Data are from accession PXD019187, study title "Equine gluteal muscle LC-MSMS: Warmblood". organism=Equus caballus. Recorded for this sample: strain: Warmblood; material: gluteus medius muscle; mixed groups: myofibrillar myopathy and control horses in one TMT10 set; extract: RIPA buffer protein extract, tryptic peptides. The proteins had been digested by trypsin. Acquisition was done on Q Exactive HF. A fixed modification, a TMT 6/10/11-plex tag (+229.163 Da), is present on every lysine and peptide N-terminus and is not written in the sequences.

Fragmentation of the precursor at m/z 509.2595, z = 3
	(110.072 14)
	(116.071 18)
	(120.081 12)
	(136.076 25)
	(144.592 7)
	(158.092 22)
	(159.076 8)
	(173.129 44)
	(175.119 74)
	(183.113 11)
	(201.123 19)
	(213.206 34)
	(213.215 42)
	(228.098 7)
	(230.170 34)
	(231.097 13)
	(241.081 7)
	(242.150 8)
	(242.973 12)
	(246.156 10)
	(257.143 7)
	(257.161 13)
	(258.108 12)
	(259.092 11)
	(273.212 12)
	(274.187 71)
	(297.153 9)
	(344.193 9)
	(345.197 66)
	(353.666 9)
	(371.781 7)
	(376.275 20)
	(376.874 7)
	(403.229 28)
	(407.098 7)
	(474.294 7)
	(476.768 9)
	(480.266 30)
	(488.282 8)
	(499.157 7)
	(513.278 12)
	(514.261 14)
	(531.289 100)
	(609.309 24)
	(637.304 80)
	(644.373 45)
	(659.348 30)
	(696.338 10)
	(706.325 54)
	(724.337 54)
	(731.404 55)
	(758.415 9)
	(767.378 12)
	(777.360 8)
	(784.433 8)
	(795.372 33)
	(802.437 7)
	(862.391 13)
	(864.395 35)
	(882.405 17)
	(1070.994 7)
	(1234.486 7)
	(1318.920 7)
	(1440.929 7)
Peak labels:
mz,ion
531.289,y4
637.304,b3
175.119,y1
274.187,y2
345.197,b1
731.404,y6
724.337,b4
706.325,b4-H2O
644.373,y5
173.129,int(SL-CO)
864.395,b6-H2O
230.170,tag ion
795.372,b5
480.266,a2
403.229,y3
136.076,imm. Y
609.309,a3
158.092,y1-NH3
201.123,int(SL)
882.405,b6
514.261,y4-NH3
257.161,y2-NH3
767.378,a5
513.278,y4-H2O
258.108,int(QE)
183.113,int(SL-H2O)
696.338,a4
777.360,b5-H2O
159.076,int(SA)
784.433,y7-H2O
242.150,int(LQ)
802.437,y7
257.143,y4-H2O(2+)
Best candidate: DYESASLQEVR
Probability correct: 0.99
Alternatives: none found
Modifications: only the fixed ones | Chemical formula: C62[13C]4H105N16[15N]O24 | Share of listed intensity explained: 73% | Protein's organism: Equus caballus | Observed mass: 1524.757 Da